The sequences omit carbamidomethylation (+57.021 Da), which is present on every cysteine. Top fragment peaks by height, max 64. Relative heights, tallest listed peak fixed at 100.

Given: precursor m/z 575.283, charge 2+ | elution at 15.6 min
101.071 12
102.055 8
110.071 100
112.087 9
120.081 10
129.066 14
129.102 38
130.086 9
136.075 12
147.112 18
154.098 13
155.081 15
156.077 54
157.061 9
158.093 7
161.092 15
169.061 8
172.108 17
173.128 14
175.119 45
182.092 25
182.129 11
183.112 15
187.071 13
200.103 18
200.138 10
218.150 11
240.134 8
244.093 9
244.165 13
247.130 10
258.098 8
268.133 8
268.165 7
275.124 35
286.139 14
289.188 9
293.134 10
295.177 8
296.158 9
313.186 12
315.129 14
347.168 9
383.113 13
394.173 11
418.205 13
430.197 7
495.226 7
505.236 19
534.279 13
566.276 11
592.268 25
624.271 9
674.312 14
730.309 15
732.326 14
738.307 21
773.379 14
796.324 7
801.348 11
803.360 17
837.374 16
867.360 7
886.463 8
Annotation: 147.112 y(1) +K, 495.226 y(4) +NM(ox)S, 738.307 y(6) +NE, 837.374 y(7) +V, 200.103 b(2) +QA, 313.186 b(3) +I, 129.102 y(1)-H2O, 130.086 y(1)-NH3, 674.312 y(6)-CH4SO, 773.379 y(7)-CH4SO, 886.463 y(8)-CH4SO, 182.092 b(2)-H2O, 295.177 b(3)-H2O, 296.158 b(3)-NH3, 101.071 a(1), 172.108 a(2), 566.276 prec-H2O++, 102.055 imm E
Top candidate: QAIVNENM(ox)SK
Certainty: near certain
Modifications: oxidation on M8 | Formula: C46H80N14O18S | Calculated mass: 1148.5496 Da | Explained intensity: 27% | Cleavages seen: 5 of 9 | Residues the ladder does not order: Q1-A2, N5-E6, N7-S9

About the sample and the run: Organism(s): Arabidopsis thaliana. The proteins had been digested by trypsin. Recorded with HCD fragmentation (instrument: Q Exactive HF-X).